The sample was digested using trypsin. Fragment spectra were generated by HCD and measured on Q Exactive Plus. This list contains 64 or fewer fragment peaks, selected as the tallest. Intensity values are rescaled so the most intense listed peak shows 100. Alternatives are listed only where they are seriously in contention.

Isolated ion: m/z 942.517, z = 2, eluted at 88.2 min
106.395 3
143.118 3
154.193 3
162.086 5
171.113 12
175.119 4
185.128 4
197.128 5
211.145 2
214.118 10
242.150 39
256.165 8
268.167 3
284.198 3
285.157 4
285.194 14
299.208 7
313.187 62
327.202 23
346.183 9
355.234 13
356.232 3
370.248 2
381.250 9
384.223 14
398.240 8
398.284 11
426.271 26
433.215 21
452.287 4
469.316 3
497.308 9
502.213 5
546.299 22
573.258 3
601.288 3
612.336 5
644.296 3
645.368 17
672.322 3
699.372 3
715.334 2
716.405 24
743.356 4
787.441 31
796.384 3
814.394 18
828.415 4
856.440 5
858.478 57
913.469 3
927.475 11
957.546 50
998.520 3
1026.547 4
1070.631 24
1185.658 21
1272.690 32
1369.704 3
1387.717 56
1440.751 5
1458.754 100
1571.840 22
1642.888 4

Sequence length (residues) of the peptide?
Residues: 20.

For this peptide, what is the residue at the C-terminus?
The residue is arginine (R).

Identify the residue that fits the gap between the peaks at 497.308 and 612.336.
They sit 115.028 apart, and that matches aspartate (D) (residue mass 115.027).

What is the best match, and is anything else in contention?
1) VAAAIADSDIVAAAVLSGNR (0.99)

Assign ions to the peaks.
mz,ion
1458.754,y15
313.187,b4
858.478,y9
1387.717,y14
957.546,y10
242.150,b3
1272.690,y13
787.441,y8
426.271,b5
1070.631,y11
716.405,y7
327.202,internal-AAAI
1571.840,y16
546.299,y5
433.215,y4
1185.658,y12
814.394,b9
645.368,y6
285.194,a4
355.234,internal-IVAA
171.113,b2
927.475,b10
214.118,internal-AAA
497.308,b6
346.183,y3
256.165,internal-AAI
612.336,b7
1440.751,y15-H2O
175.119,y1
1642.888,y17
1026.547,b11
185.128,internal-AI
796.384,b9-H2O
143.118,a2
284.198,internal-IVA
699.372,b8
1369.704,y14-H2O
469.316,a6

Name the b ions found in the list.
b2, b3, b4, b5, b6, b7, b8, b9, b10 and b11.

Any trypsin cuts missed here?
It has none.

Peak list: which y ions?
y1, y3, y4, y5, y6, y7, y8, y9, y10, y11, y12, y13, y14, y15, y16 and y17.